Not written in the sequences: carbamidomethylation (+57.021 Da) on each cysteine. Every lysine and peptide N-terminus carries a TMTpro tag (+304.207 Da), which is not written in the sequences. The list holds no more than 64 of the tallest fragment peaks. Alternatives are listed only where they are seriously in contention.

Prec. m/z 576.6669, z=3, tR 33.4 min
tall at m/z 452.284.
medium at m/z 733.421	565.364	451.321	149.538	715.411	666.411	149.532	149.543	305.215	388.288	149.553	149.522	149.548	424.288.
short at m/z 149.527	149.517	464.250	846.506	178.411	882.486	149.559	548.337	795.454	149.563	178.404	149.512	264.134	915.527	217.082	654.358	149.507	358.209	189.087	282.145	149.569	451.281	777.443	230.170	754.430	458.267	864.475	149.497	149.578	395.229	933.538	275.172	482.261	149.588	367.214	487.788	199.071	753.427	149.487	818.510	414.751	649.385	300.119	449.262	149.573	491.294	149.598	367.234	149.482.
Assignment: FPPSLSETNK
Assignment confidence: secure
Theoretical neutral mass: 1726.9751 Da
Precursor error: +2.2 ppm
Backbone bonds with an ion: 7 of 9
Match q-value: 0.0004
Precursor neutral mass: 1726.979 Da
Stretches of unproven order: P2-S4
Identified fragments: 189.087 is internal SE-CO, 199.071 is internal SE-H2O, 217.082 is internal SE, 264.134 is internal PPS-H2O, 282.145 is internal PPS, 305.215 is intact tag, 395.229 is internal PPSL, 424.288 is a1+, 451.321 is y1+, 452.284 is b1+, 482.261 is internal PPSLS, 548.337 is y2-NH3+, 565.364 is y2+, 649.385 is y3-NH3+, 666.411 is y3+, 715.411 is b4-H2O+, 733.421 is b4+, 777.443 is y4-H2O+, 795.454 is y4+, 818.510 is a5+, 846.506 is b5+, 864.475 is y5-H2O+, 882.486 is y5+, 915.527 is b6-H2O+, 933.538 is b6+

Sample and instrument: The specimen is from Homo sapiens. Digest: trypsin. Spectra were acquired by HCD fragmentation; the instrument was Orbitrap Fusion Lumos.